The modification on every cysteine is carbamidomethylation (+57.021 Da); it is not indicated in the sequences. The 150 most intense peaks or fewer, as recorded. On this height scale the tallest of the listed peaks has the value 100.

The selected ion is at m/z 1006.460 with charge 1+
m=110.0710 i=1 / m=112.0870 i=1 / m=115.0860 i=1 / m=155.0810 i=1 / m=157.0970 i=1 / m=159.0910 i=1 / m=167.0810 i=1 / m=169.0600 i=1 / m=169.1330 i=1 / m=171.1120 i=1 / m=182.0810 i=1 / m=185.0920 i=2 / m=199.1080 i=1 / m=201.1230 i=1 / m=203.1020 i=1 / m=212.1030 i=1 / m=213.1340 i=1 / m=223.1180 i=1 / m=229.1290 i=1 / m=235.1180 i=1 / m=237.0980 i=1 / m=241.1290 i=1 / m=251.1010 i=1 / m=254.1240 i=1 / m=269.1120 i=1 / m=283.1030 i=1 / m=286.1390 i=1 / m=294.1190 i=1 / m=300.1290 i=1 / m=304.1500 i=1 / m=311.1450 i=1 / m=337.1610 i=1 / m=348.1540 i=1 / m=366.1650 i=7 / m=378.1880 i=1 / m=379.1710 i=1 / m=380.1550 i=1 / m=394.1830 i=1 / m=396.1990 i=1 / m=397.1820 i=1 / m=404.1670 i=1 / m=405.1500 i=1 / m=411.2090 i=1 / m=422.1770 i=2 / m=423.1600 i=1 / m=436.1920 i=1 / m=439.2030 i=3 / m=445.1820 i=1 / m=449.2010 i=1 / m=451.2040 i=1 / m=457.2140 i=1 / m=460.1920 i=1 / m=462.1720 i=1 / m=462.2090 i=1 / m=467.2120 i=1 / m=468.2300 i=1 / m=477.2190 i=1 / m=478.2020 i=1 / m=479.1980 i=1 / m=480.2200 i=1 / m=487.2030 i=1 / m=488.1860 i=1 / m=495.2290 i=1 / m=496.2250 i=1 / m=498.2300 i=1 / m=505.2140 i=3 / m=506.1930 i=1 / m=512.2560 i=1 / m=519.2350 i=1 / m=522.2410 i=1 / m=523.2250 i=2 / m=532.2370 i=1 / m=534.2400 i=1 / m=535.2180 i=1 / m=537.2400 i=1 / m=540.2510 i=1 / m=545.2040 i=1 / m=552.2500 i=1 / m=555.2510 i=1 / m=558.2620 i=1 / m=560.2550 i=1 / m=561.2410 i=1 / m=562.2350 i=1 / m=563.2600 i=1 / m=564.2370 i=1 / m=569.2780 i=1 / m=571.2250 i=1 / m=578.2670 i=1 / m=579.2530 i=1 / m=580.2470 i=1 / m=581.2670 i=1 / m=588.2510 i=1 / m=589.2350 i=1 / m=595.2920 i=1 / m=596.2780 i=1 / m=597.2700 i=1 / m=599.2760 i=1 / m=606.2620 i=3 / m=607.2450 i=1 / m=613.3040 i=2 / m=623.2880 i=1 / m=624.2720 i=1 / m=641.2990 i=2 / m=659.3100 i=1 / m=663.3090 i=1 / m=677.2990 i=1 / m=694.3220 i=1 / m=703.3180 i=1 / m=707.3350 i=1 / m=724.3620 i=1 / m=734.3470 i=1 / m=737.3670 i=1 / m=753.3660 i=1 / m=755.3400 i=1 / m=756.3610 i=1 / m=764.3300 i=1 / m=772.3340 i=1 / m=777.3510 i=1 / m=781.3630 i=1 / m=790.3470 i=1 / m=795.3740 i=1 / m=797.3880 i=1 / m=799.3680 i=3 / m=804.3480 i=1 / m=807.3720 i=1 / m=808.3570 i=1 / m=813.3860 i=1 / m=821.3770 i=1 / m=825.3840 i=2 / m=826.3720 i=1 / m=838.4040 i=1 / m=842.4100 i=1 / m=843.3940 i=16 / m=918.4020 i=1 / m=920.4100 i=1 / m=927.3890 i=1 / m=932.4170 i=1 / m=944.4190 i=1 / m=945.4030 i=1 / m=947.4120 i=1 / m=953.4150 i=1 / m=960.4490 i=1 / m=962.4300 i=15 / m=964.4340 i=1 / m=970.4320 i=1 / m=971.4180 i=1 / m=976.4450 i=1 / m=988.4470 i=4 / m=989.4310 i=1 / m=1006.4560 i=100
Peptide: (pyro)-QGNRTTPSY - 0.99
PTMs: cyclisation to pyroglutamate on the N-terminus
Theoretical neutral mass: 1005.4516 Da
Cleavages seen: 7 of 8
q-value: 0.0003
Neutral mass: 1005.453 Da
Order taken from the database: Q1-G2
Peak identities:
1006.4560 → p
366.1650 → y3
988.4470 → p-H2O
439.2030 → b4
422.1770 → b4-NH3
523.2250 → b5-NH3
613.3040 → a6
641.2990 → b6
825.3840 → b8
989.4310 → p-NH3
467.2120 → y4
512.2560 → a5
540.2510 → b5
269.1120 → y2
797.3880 → a8
283.1030 → b3
411.2090 → a4
821.3770 → y7-NH3
624.2720 → b6-NH3
724.3620 → y6
348.1540 → y3-H2O
838.4040 → y7
623.2880 → b6-H2O
707.3350 → y6-NH3
807.3720 → b8-H2O
522.2410 → b5-H2O
112.0870 → Imm-R-NH3
449.2010 → y4-H2O
251.1010 → y2-H2O
169.0600 → b2
286.1390 → int(TPS)
182.0810 → y1
808.3570 → b8-NH3

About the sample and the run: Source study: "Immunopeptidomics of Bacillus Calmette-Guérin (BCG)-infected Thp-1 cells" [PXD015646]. Recorded for this sample: organism: Homo sapiens infected with Mycobacterium bovis BCG; strain: THP-1; material: macrophage-like cells (PMA-differentiated); treatment: infection with BCG-GFP; extract: HLA class I-bound peptides (W6/32 immunoprecipitation); fraction: pooled odd HPLC fractions. No protease was used to prepare these peptides. Mass spectrometer: Orbitrap Fusion Lumos.